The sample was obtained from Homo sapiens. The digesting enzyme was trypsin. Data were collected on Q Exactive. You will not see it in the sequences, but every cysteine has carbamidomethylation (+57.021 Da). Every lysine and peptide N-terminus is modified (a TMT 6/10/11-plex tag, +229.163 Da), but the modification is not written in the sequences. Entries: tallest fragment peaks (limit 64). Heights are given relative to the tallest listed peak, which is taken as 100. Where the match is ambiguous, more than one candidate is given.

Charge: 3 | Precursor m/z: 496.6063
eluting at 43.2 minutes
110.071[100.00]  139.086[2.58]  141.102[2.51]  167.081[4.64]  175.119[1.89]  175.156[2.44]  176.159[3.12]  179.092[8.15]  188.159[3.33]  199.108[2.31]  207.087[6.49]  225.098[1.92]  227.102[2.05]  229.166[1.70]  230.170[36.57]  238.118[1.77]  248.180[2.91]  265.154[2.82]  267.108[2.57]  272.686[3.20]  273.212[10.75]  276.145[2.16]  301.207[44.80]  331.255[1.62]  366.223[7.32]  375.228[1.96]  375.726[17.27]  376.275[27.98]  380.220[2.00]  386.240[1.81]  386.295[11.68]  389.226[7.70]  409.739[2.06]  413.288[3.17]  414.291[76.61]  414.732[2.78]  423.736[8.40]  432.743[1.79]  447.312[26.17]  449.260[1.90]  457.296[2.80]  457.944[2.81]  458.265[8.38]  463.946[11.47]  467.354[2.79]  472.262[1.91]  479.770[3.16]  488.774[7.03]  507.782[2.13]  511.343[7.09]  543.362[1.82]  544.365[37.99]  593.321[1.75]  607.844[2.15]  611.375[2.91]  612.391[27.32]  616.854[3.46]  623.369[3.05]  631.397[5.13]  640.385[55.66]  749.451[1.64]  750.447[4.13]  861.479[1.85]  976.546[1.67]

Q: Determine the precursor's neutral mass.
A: 1486.797 Da, from (m/z − 1.00728) × 3.

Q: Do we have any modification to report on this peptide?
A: Yes, this peptide carries phosphorylation on S6.

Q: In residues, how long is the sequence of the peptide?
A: Peptide length = 9 residues.

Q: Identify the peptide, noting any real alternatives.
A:
  ALPEHS(ph)PAK (prob. 99%)

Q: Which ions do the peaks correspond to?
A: Imm-H (110.071), internal-PE-CO (199.108), internal-PE (227.102), whole tag (230.170), internal-EH (267.108), y3²⁺ (272.686), a1 (273.212), b1 (301.207), y5-H3PO4²⁺ (375.726), y1 (376.275), b5-H2O²⁺ (380.220), a2 (386.295), b5²⁺ (389.226), b2 (414.291), b6-H3PO4²⁺ (423.736), y2 (447.312), prec-H3PO4³⁺ (463.946), b7-H3PO4²⁺ (472.262), y7-H3PO4²⁺ (488.774), b8-H3PO4²⁺ (507.782), b3 (511.343), y3 (544.365), a4 (612.391), b4 (640.385), y5-H3PO4 (750.447), y7-H3PO4 (976.546)

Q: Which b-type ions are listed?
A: b1, b2, b3, b4 and b5.

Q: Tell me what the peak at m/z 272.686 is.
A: Identity of m/z 272.686: y3²⁺ - the last 3 residues (PAK), charge 2+.

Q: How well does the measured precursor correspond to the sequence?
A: Compared with the calculated m/z (496.6056), the error amounts to +1.3 ppm.